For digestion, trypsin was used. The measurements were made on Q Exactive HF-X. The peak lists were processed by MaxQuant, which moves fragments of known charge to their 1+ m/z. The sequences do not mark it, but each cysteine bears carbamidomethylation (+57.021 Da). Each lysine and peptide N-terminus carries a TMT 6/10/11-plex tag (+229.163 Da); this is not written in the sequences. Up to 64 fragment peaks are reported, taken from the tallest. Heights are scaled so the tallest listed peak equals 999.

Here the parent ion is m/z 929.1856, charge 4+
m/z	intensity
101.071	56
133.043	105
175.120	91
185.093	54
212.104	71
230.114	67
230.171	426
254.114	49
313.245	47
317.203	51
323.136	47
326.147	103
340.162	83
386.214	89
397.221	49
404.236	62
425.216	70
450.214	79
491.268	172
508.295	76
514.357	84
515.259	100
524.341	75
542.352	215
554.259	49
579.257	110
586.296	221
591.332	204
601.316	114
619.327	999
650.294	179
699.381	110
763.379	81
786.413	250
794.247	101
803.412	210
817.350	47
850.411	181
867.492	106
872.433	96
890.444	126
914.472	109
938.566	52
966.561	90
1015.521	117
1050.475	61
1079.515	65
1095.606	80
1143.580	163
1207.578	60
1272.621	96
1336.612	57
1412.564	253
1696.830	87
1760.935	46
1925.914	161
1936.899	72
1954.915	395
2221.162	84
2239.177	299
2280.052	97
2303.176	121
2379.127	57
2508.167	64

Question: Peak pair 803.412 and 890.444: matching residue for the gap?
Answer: The step is 87.032; serine (S) has residue mass 87.032 and matches it.

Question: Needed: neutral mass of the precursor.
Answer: Neutral mass = 4 × (m/z − 1.00728) = 3712.713 Da.

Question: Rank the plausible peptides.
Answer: SSSQPSSCCSDPSKPGGNVEGATQSLAEQM[Oxidation]R (prob. 0.99)

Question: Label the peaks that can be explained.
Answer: Imm-Q = 101.071; Imm-C(cam) = 133.043; y1 = 175.120; int. PGG = 212.104; int. GAT = 230.114; tag ion = 230.171; b1 = 317.203; int. PGGN = 326.147; y3-CH4SO = 386.214; b2 = 404.236; int. PGGNV = 425.216; y3 = 450.214; b3 = 491.268; y4-CH4SO = 515.259; int. PSK-H2O = 524.341; int. PSK = 542.352; int. PGGNVE = 554.259; y4 = 579.257; y5-CH4SO = 586.296; a4 = 591.332; b4-H2O = 601.316; b4 = 619.327; y5 = 650.294; y6-CH4SO = 699.381; y6 = 763.379; y7-CH4SO = 786.413; b6 = 803.412; y7 = 850.411; b7-H2O = 872.433; b7 = 890.444; y8-CH4SO = 914.472; y9-CH4SO = 1015.521; b8 = 1050.475; y9 = 1079.515; y11-CH4SO = 1143.580; y11 = 1207.578; y12-CH4SO = 1272.621; y12 = 1336.612; b11 = 1412.564; y17-CH4SO = 1696.830; b14-NH3 = 1936.899

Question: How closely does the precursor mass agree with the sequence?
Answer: m/z (calc) = 929.1856; error = 0.0 ppm.

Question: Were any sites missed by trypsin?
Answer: Missed cleavages: none.

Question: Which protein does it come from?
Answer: Sequestosome-1 (SQSTM1, Q13501), residues 282 to 312.

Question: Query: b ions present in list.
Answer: b1, b2, b3, b4, b6, b7, b8 and b11.